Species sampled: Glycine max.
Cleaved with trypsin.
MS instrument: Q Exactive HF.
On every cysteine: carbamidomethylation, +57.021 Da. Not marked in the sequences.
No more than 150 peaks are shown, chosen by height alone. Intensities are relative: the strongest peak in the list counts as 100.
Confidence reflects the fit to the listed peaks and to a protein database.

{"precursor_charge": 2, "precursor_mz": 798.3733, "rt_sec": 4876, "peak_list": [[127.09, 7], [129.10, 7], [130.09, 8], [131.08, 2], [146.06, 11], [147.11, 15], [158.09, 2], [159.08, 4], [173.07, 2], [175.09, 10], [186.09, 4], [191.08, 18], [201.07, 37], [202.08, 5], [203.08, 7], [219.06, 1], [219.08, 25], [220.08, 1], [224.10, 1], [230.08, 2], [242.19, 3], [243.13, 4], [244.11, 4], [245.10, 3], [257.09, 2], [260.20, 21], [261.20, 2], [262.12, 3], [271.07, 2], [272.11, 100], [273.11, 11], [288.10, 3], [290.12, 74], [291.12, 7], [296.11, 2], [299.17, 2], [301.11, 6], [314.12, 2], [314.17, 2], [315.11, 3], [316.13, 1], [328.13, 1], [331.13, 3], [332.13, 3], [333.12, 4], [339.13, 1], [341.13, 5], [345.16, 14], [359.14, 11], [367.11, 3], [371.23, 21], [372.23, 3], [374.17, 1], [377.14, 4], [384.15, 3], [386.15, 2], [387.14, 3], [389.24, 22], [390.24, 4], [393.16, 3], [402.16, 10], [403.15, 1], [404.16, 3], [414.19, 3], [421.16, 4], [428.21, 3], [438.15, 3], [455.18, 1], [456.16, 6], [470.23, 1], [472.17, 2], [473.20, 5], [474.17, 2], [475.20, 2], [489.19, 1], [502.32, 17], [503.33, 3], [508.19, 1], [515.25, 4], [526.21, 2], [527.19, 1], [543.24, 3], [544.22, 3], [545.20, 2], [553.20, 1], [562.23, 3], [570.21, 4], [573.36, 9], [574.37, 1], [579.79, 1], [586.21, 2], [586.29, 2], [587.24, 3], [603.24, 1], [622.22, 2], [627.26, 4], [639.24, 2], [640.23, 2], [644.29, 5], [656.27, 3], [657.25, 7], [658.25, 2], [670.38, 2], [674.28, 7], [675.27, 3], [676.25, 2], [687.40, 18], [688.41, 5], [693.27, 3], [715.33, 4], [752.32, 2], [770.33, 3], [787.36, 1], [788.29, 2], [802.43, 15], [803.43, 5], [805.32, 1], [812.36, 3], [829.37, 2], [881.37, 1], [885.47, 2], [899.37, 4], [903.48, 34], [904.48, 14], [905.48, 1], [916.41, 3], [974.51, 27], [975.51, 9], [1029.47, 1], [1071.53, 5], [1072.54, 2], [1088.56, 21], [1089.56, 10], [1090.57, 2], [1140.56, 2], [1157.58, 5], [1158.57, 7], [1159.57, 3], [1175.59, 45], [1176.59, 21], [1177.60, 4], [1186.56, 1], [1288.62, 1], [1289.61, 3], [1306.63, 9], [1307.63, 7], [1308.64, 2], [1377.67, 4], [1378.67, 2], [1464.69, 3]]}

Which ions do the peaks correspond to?
* 272.11 = b3-H2O
* 290.12 = b3
* 1175.59 = y11
* 201.07 = b2-H2O
* 903.48 = y8
* 974.51 = y9
* 219.08 = b2
* 389.24 = y3
* 371.23 = y3-H2O
* 260.20 = y2
* 1088.56 = y10
* 1176.59 = y11 isotope
* 687.40 = y6
* 191.08 = a2
* 502.32 = y4
* 802.43 = y7
* 147.11 = y1
* 904.48 = y8 isotope
* 273.11 = b3-H2O isotope
* 402.16 = int(NATD)
* 175.09 = int(AM-CO)
* 1089.56 = y10 isotope
* 975.51 = y9 isotope
* 573.36 = y5
* 1306.63 = y12
* 130.09 = y1-NH3
* 129.10 = y1-H2O
* 1158.57 = y11-NH3
* 203.08 = int(AM)
* 291.12 = b3 isotope
* 1307.63 = y12 isotope
* 301.11 = int(DNA)
* 688.41 = y6 isotope
* 803.43 = y7 isotope
* 202.08 = int(SN)
* 1071.53 = y10-NH3
* 1157.58 = y11-H2O
* 1377.67 = y13
* 390.24 = y3 isotope
* 1177.60 = y11 2nd isotope
* 186.09 = int(NA)
* 159.08 = int(SA)
* 333.12 = int(MSN)
* 243.13 = int(IE)
* 421.16 = b4
* 503.33 = y4 isotope
* 393.16 = a4
* 315.11 = int(MSN-H2O)
* 404.16 = int(AMSN)
* 1159.57 = y11-NH3 isotope
* 262.12 = a3
* 1464.69 = y14
* 693.27 = b7
* 428.21 = int(NAIE)
* 331.13 = int(TDN)
* 372.23 = y3-H2O isotope
* 414.19 = int(DNAI)
* 1289.61 = y12-NH3
* 242.19 = y2-H2O
* 131.08 = int(SA-CO)
* 299.17 = int(NAI)
* 314.17 = int(AIE)
* 1072.54 = y10-NH3 isotope
* 230.08 = int(DN)
* 1378.67 = y13 isotope
* 1090.57 = y10 2nd isotope
* 261.20 = y2 isotope
* 670.38 = y6-NH3
* 158.09 = int(NA-CO)
* 885.47 = y8-H2O
* 1308.64 = y12 2nd isotope
* 574.37 = y5 isotope
* 1288.62 = y12-H2O
* 905.48 = y8 2nd isotope
* 220.08 = b2 isotope
* 374.17 = int(SNAT)
* 508.19 = b5

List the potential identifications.
MSAMSNATDNAIELK [99%]

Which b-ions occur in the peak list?
b2, b3, b4, b5 and b7.

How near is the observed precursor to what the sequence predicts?
The calculated value is m/z 798.3738, and the resulting error is -0.7 ppm.

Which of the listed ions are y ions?
y1, y2, y3, y4, y5, y6, y7, y8, y9, y10, y11, y12, y13 and y14.